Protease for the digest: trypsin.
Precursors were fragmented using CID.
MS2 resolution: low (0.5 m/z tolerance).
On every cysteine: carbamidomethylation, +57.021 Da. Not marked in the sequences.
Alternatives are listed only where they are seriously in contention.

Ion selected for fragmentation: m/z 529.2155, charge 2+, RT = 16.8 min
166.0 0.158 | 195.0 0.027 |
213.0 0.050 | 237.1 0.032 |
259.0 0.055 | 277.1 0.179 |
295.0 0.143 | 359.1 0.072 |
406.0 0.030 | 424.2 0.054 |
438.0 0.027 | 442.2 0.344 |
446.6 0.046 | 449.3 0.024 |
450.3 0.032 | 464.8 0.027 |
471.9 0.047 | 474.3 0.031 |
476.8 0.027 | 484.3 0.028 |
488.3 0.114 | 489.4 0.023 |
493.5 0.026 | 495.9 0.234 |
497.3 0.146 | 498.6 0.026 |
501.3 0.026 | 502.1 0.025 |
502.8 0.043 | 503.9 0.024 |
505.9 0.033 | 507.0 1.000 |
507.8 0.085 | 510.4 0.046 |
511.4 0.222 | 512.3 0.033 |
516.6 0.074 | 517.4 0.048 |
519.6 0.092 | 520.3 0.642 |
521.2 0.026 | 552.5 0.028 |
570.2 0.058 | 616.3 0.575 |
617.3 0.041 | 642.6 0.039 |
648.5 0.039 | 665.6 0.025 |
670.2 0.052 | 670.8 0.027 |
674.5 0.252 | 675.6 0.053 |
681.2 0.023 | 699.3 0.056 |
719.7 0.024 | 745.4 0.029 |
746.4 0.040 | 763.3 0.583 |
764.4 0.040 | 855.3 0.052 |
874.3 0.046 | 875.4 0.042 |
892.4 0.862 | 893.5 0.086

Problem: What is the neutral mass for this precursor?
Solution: A neutral mass of 1056.416 Da follows from (m/z − 1.00728) × 2.

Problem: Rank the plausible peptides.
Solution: DSREQFEM(ox) - 0.99

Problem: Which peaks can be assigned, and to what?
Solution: y1 (166.0); y2-H2O (277.1); y2 (295.0); b3 (359.1); y3-H2O (424.2); y3 (442.2); b4 (488.3); b4 isotope (489.4); precursor-H2O^2 (520.3); y4 (570.2); b5 (616.3); b5 isotope (617.3); y5-H2O (681.2); y5 (699.3); b6-H2O (745.4); b6-NH3 (746.4); b6 (763.3); b6 isotope (764.4); y6 (855.3); b7-H2O (874.3); b7 (892.4); b7 isotope (893.5)

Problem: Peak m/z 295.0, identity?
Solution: m/z 295.0 is y2: the last 2 residues (EM), charge 1+.

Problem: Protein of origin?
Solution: Small ribosomal subunit protein uS10 (rpsJ, P21471), residues 60 to 67.

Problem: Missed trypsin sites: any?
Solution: The count is 1, after R3.

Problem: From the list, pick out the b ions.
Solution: b3, b4, b5, b6 and b7.